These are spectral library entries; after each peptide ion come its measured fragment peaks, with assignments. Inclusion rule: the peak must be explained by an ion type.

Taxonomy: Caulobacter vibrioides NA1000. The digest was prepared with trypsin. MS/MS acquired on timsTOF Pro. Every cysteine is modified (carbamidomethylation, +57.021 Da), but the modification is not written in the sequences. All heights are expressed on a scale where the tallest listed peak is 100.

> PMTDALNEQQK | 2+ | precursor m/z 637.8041
201.105 2 a_2
229.098 3 b_2
275.169 2 y_2
288.120 2 internal TDA
330.149 11 b_3
386.205 4 y_3-NH3
403.229 5 y_3
445.169 9 b_4
488.218 4 a_5
516.213 9 b_5
532.272 8 y_4
589.279 4 y_10++
628.303 2 y_5-H2O
646.319 23 y_5
725.327 5 b_7-H2O
759.402 12 y_6
830.434 22 y_7
945.459 12 y_8
1029.492 3 y_9-NH3
1046.512 55 y_9
1177.549 9 y_10
1274.605 100 precursor
How sure: 99%

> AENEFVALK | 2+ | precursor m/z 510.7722
244.092 10 internal EN
247.144 6 internal FV
315.128 6 b_3
318.179 7 internal FVA
331.232 32 y_3
373.150 9 internal NEF-H2O
391.159 40 internal NEF
430.302 30 y_4
447.220 6 internal EFVA
490.231 27 internal NEFV
577.367 34 y_5
706.412 81 y_6
803.428 17 y_7-NH3
820.455 100 y_7
931.474 25 y_8-H2O
949.492 15 y_8
How sure: 99%

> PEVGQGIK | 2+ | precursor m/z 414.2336
227.104 6 b_2
243.107 9 internal GQG
317.216 21 y_3
326.170 5 b_3
342.176 14 internal VGQG
383.194 3 b_4
427.266 18 y_4-H2O
502.299 66 y_5
511.251 3 b_5
568.277 8 b_6
601.368 90 y_6
712.397 23 y_7-H2O
730.405 100 y_7
827.459 9 precursor
How sure: 99%

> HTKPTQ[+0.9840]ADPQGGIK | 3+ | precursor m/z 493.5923
239.114 5 b_2
300.175 16 y_6++
340.162 5 internal PQGG
374.236 8 y_4
383.202 6 b_7++
431.709 6 b_8-H2O++
485.273 8 y_5-NH3
502.296 17 y_5
599.352 100 y_6
658.328 4 b_13-NH3++
662.340 6 y_13-H2O++
694.356 8 b_6
714.375 11 y_7
765.386 8 b_7
785.421 14 y_8
880.416 25 b_8
914.454 6 y_9
1219.574 11 b_12
1478.757 40 precursor
How sure: 98%

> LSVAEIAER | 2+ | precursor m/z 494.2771
201.085 4 internal AE
258.145 3 internal SVA
287.133 5 y_2-NH3
300.152 5 internal VAE
357.181 4 y_3-H2O
371.227 5 b_4
375.197 6 y_3
437.742 3 y_8++
485.771 3 precursor-NH3++
488.283 23 y_4
599.318 5 y_5-H2O
617.326 29 y_5
688.362 100 y_6
787.426 44 y_7
874.466 64 y_8
How sure: 99%